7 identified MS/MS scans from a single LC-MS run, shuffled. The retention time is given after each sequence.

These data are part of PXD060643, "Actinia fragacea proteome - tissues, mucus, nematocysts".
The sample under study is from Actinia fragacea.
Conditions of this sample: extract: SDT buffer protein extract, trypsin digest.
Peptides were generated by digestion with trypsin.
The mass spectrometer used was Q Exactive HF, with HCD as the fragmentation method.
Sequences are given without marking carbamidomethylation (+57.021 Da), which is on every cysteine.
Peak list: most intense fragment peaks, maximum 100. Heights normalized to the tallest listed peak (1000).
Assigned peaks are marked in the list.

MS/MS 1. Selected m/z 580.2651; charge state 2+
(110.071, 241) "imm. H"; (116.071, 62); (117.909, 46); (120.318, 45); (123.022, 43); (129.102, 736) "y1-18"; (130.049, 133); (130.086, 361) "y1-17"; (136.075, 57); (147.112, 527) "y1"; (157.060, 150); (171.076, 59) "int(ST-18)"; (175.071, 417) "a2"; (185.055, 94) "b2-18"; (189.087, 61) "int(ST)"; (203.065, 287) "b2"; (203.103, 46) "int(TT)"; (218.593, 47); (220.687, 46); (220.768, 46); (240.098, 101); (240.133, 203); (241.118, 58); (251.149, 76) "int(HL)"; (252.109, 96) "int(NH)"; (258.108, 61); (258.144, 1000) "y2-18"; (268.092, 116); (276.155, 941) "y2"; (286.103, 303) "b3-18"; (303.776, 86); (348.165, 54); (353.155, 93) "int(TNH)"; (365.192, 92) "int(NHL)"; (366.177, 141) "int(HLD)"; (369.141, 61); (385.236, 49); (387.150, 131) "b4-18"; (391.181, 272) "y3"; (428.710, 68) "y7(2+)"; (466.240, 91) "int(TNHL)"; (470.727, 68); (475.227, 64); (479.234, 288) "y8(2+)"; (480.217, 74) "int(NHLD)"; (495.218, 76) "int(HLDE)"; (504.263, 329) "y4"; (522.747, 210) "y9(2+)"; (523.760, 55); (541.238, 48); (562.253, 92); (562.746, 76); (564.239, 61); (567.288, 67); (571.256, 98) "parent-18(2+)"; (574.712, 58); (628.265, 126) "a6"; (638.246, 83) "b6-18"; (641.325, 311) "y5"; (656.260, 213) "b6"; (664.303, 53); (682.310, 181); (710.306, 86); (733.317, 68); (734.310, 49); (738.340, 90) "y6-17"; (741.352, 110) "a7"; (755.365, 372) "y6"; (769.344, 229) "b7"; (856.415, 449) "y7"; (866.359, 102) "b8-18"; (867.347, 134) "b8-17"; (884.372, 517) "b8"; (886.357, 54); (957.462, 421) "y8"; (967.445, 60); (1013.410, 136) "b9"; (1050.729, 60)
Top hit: DSTTNHLDEK (0.99)
Elution time: 8.5 minutes

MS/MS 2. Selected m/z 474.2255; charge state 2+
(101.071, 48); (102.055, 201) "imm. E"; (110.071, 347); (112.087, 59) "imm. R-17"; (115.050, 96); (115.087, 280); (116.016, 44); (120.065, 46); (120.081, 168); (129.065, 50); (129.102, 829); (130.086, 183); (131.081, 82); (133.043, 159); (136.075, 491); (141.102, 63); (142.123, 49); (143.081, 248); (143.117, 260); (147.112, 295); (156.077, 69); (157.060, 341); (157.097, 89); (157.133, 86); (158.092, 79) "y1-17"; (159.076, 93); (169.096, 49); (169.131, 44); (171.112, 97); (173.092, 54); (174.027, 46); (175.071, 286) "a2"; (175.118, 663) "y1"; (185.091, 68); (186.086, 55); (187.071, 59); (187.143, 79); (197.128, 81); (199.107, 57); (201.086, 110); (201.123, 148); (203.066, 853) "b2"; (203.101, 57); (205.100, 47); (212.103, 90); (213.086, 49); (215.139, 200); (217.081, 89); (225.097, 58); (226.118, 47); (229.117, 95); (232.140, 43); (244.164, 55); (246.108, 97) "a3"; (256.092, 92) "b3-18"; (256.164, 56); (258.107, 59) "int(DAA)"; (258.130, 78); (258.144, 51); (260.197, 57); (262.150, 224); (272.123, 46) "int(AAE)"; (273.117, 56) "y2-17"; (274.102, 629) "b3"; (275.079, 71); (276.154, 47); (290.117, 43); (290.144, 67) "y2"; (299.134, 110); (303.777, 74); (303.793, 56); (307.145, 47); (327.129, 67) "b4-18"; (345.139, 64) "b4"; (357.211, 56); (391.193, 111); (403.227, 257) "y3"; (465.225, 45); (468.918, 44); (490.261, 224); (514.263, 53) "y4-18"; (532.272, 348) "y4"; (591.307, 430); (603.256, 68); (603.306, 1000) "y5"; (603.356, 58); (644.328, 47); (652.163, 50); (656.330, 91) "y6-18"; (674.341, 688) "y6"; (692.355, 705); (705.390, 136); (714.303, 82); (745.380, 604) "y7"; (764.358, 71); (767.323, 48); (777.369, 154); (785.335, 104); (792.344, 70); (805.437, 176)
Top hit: SDAAAELDR (0.99)
Elution time: 16.8 minutes

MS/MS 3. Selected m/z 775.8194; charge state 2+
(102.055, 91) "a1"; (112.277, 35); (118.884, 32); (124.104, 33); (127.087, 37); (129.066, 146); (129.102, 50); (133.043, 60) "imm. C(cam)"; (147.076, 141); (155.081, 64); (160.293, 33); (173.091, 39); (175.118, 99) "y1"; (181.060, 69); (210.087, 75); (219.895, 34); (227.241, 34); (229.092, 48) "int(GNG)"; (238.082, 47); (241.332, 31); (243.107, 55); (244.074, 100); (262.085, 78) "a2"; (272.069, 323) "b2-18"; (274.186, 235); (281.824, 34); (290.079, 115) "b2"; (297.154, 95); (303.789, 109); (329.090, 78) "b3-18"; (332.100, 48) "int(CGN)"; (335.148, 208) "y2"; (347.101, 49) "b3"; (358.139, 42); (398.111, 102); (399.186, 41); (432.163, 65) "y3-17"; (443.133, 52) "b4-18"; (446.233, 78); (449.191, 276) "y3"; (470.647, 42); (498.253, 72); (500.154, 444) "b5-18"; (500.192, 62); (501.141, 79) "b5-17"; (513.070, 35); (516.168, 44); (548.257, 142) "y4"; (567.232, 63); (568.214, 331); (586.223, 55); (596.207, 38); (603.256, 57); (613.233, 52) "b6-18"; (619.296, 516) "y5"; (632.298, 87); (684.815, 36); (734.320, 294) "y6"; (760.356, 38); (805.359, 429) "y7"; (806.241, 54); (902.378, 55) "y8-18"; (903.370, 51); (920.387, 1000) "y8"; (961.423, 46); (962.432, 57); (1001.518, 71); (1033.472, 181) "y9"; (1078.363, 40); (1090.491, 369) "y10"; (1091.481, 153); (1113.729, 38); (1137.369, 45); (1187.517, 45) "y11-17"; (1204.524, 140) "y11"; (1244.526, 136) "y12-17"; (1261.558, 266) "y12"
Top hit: ECGNGIDADAVNCR (0.99)
Elution time: 24.4 minutes

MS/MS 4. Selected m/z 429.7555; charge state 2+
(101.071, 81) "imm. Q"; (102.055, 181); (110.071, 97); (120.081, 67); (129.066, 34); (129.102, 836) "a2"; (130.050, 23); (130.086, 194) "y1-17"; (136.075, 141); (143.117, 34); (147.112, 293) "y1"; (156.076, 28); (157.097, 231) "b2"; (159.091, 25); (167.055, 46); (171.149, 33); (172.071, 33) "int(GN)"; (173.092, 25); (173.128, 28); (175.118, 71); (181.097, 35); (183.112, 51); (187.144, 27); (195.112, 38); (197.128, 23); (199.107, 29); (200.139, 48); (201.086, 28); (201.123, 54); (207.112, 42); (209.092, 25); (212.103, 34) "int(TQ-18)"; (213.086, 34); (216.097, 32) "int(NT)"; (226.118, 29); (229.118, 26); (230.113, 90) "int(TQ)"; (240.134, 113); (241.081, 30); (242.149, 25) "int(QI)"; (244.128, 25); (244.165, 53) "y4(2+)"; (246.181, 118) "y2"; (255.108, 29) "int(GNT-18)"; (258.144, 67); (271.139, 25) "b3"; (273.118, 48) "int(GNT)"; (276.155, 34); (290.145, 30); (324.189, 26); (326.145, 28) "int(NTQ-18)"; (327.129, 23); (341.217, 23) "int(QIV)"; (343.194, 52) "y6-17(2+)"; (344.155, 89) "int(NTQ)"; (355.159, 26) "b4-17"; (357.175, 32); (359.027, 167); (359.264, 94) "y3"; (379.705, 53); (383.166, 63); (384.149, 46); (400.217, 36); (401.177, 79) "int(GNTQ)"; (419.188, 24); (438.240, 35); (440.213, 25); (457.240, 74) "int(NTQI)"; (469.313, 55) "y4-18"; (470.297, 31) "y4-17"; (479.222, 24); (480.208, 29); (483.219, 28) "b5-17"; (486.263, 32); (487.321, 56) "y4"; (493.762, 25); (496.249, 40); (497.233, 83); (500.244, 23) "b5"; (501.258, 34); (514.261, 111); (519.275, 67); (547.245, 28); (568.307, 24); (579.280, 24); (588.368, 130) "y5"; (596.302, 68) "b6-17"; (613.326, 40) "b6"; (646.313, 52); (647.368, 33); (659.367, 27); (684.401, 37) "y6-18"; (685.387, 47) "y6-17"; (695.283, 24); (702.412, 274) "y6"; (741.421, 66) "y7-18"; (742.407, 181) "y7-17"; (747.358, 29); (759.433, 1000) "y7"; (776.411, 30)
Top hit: VGNTQIVK (0.99)
Elution time: 13.6 minutes

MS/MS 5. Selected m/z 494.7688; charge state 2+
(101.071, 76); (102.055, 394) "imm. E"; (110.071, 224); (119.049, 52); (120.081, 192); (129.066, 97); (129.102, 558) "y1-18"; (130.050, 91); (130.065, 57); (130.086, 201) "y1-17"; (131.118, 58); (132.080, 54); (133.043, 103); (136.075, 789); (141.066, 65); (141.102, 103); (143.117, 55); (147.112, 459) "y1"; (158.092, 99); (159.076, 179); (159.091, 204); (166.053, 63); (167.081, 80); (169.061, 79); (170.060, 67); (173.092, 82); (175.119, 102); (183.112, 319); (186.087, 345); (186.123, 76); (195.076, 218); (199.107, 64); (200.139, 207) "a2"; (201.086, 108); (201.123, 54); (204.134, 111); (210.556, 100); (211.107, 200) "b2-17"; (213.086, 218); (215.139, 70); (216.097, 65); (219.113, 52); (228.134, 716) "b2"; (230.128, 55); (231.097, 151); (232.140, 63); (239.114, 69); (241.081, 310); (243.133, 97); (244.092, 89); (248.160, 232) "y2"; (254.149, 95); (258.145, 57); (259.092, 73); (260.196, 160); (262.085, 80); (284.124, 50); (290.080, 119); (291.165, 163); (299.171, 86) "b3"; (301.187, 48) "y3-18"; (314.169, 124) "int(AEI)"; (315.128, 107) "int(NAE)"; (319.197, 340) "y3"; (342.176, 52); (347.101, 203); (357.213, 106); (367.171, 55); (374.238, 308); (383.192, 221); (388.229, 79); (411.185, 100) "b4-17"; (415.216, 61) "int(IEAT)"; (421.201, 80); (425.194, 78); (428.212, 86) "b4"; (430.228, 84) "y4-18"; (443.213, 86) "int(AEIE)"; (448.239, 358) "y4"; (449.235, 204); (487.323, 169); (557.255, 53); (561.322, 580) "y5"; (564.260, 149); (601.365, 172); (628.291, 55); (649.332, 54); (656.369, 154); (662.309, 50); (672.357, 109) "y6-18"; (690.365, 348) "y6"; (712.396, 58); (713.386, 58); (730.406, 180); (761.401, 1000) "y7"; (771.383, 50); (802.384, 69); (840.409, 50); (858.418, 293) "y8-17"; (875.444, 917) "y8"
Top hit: INAEIEATK (0.98)
Probably mixed in: WTHVAGTYDSASGK (3+), giving y2 204.134, y3 291.165, b3 425.194, y5 449.235, y6 564.260
Elution time: 19.8 minutes

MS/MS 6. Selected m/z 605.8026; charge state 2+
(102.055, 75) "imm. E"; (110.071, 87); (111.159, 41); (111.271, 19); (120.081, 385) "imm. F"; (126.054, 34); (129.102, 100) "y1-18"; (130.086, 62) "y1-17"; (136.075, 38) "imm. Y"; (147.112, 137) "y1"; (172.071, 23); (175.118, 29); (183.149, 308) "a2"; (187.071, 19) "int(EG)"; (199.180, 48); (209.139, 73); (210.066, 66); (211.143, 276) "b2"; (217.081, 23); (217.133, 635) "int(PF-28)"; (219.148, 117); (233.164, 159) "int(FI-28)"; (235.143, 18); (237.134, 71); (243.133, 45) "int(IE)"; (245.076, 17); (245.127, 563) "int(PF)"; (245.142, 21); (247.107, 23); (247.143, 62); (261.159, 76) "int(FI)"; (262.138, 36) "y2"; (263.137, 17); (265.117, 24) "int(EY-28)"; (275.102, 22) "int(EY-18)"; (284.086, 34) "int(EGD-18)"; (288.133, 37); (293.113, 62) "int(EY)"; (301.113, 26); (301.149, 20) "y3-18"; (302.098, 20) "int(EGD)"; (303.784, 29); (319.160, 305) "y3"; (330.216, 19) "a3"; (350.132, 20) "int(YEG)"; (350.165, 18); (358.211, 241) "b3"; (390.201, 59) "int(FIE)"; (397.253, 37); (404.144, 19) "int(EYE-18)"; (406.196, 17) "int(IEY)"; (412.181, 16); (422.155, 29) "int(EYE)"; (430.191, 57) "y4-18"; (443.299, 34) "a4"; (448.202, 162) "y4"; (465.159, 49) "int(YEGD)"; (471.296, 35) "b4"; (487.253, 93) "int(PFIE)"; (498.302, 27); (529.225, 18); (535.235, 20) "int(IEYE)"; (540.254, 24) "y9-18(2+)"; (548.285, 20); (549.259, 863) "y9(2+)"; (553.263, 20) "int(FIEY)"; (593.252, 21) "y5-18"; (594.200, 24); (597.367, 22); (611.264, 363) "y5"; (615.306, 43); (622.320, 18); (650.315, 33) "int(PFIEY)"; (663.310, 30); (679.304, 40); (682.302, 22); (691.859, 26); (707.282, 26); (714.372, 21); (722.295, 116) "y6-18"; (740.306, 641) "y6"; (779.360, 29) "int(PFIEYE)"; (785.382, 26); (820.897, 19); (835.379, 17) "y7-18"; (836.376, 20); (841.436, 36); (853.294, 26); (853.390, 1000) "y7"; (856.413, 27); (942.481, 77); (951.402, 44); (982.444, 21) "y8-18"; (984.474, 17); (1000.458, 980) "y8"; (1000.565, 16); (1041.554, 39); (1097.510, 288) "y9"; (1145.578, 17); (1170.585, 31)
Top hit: LPFIEYEGDK (0.99)
Elution time: 50.0 minutes

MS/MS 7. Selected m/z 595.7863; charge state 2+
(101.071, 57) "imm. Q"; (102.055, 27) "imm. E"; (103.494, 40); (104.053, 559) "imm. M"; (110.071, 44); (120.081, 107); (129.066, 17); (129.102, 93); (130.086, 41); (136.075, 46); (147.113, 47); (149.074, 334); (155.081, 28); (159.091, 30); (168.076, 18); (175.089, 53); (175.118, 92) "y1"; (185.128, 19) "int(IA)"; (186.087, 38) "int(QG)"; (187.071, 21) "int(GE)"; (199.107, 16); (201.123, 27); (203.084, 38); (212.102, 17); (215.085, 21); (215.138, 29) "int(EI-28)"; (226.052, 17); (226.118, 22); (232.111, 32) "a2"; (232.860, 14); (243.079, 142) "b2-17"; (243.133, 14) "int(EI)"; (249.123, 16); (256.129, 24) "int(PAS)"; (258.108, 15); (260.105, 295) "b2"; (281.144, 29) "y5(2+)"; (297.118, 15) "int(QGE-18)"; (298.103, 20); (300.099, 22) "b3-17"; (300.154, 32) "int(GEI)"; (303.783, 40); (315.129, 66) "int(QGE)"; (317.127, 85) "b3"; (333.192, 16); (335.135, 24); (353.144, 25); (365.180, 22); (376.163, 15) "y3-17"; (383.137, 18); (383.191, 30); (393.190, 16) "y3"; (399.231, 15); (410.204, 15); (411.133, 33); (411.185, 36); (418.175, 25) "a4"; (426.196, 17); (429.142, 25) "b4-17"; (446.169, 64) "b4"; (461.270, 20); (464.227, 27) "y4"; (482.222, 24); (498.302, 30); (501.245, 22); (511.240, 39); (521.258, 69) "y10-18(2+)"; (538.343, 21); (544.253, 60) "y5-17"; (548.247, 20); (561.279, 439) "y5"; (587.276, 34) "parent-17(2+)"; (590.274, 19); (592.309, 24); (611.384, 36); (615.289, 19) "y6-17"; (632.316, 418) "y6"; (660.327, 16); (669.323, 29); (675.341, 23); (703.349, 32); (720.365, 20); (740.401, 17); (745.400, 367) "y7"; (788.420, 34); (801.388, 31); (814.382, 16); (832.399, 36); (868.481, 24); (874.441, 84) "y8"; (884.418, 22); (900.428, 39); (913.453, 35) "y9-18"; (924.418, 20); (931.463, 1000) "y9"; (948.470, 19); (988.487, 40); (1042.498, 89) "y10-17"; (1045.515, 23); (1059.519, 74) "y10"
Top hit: MQGEIAPASMR (0.99)
Elution time: 27.6 minutes